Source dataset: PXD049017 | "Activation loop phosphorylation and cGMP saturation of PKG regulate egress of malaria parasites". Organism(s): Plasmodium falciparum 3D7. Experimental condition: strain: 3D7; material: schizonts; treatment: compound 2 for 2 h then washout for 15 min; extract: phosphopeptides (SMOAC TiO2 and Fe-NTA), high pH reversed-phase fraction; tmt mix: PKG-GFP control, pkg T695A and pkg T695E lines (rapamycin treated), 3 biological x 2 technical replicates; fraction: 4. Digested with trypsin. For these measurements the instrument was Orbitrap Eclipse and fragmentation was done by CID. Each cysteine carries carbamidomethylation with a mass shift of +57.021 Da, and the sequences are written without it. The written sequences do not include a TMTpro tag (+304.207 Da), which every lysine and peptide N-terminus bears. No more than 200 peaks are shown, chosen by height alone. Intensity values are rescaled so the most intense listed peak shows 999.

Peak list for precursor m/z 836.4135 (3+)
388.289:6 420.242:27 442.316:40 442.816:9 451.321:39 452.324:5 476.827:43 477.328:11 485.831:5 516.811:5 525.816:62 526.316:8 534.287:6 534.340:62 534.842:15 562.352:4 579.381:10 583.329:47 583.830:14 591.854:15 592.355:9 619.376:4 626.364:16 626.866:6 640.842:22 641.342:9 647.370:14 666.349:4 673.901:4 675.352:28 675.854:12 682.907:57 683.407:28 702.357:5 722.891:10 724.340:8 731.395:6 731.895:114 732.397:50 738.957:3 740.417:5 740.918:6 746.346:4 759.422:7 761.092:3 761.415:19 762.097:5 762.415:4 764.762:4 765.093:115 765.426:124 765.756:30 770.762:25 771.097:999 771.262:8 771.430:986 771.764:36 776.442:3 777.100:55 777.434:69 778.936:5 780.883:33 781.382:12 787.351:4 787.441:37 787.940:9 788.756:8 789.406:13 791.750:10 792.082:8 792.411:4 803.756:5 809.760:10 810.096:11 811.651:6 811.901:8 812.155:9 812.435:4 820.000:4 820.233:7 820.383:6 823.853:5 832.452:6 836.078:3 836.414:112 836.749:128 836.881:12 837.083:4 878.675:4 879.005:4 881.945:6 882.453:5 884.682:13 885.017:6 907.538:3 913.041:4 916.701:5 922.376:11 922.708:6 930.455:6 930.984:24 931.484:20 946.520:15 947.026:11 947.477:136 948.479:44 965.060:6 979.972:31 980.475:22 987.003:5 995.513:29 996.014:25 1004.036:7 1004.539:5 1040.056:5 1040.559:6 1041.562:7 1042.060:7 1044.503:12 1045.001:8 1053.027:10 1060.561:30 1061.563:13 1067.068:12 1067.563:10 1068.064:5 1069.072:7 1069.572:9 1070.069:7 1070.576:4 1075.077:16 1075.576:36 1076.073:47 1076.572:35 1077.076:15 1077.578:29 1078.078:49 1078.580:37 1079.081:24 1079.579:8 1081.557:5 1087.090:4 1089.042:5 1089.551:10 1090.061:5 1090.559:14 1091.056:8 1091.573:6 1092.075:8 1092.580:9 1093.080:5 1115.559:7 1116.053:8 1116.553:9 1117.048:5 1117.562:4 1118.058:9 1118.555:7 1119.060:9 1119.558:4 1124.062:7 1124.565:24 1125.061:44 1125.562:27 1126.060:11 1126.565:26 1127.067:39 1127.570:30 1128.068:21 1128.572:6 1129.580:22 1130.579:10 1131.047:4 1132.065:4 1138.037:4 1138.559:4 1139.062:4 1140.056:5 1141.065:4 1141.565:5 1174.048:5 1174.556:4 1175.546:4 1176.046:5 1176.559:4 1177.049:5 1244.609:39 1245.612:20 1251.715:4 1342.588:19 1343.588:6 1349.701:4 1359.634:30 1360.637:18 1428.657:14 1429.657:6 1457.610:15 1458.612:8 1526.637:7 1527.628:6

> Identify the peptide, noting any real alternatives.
{"DNINADLS(ph)DDS(ph)KK": "firm"}

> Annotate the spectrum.
947.48 b6 | 836.75 parent³⁺ isotope | 731.90 y7-H3PO4²⁺ | 836.41 parent³⁺ | 525.82 y3²⁺ | 534.34 y4-H3PO4²⁺ | 732.40 y7-H3PO4²⁺ isotope | 583.33 y4²⁺ | 948.48 b6 isotope | 476.83 y3-H3PO4²⁺ | 442.32 y2²⁺ | 451.32 y1 | 1244.61 b9-H3PO4 | 780.88 y7²⁺ | 979.97 b12-H3PO4²⁺ | 1359.63 b10-H3PO4 | 1060.56 b7 | 995.51 y12-H3PO4²⁺ | 675.35 y6-H3PO4²⁺ | 420.24 b1 | 996.01 y12-H3PO4²⁺ isotope | 980.48 b12-H3PO4²⁺ isotope | 1129.58 b8-H3PO4 | 640.84 y5²⁺ | 1245.61 b9-H3PO4 isotope | 761.42 b4 | 1342.59 b9 | 1360.64 b10-H3PO4 isotope | 591.85 y5-H3PO4²⁺ | 1457.61 b10 | 534.84 y4-H3PO4²⁺ isotope | 583.83 y4²⁺ isotope | 647.37 b3 | 1061.56 b7 isotope | 789.41 y8-H3PO4²⁺ | 675.85 y6-H3PO4²⁺ isotope | 1044.50 y12²⁺ | 781.38 y7²⁺ isotope | 477.33 y3-H3PO4²⁺ isotope | 1130.58 b8-H3PO4 isotope | 592.36 y5-H3PO4²⁺ isotope | 641.34 y5²⁺ isotope | 442.82 y2²⁺ isotope | 724.34 y6²⁺ | 1045.00 y12²⁺ isotope | 1458.61 b10 isotope | 526.32 y3²⁺ isotope | 1526.64 b11-H3PO4 | 832.45 b5 | 881.95 y10-H3PO4²⁺ | 1343.59 b9 isotope | 930.46 b6-NH3 | 1527.63 b11-H3PO4 isotope | 534.29 b2 | 882.45 y10-H3PO4²⁺ isotope | 516.81 y3-H2O²⁺ | 803.76 parent-H3PO4³⁺ | 452.32 y1 isotope | 837.08 parent³⁺ 2nd isotope | 1349.70 y6-H3PO4 | 762.42 b4 isotope | 619.38 a3

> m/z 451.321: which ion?
At m/z 451.321: y1, corresponding to the last residue (K), charge 1+.

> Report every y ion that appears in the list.
y1, y2, y3, y4, y5, y6, y7 and y12.

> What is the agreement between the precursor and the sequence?
Error +0.5 ppm vs. calculated m/z 836.4131.